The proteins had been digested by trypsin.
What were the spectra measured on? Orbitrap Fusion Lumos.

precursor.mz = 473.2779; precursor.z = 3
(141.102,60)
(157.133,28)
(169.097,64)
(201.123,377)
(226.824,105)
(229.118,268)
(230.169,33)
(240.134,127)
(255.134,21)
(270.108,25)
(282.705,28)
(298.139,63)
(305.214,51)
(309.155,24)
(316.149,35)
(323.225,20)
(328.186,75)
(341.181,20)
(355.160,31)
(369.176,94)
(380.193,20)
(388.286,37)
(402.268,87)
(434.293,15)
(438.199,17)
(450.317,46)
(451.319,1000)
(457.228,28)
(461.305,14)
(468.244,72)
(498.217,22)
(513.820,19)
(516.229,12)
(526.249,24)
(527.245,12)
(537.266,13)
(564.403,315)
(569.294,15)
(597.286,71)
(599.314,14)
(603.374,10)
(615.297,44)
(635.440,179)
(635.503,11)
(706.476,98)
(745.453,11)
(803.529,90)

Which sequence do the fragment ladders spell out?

Neutral mass 1416.812 Da (precursor m/z 473.2779, 3+).

y ladder from the C-terminus, baseline water + proton = 19.018:
y1 451.319: +432.301 = K(+304.21)
y2 564.403: +113.084 = L/I
y3 635.440: +71.037 = A
y4 706.476: +71.036 = A
y5 803.529: +97.053 = P
Last y -> MH+ (whole peptide): 614.29 = an unassigned stretch

b series, N-terminal residue first, counted from a proton (1.007):
b2 229.118: +228.111 = a gap (could be D + L/I, or E + V, or M + P, in either order)
b3 328.186: +99.068 = V
b4 457.228: +129.042 = E
b6 615.297: +158.069 = a gap (could be A + S, or G + T, in either order)

Together the steps give {228.111}VE{158.069}PAALK(tmtpro), with each open stretch written as its mass. L is written for L/I.

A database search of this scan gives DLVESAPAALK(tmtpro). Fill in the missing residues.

The gap of 228.111 is DL, calculated 228.111.
The gap of 158.069 is SA, calculated 158.069.
Peptide mass: 1416.815 Da (calculated).

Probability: 99%
Peak identities: 451.32 is y1 | 564.40 is y2 | 282.71 is y2++ | 635.44 is y3 | 706.48 is y4 | 803.53 is y5 | 402.27 is y5++ | 229.12 is b2 | 328.19 is b3 | 457.23 is b4 | 615.30 is b6 | 434.29 is y1-NH3 | 526.25 is b5-H2O | 597.29 is b6-H2O | 201.12 is a2 | 141.10 is internal-AP-CO | 169.10 is internal-AP | 240.13 is internal-APA | 298.14 is internal-VES-H2O | 316.15 is internal-VES | 305.21 is tag ion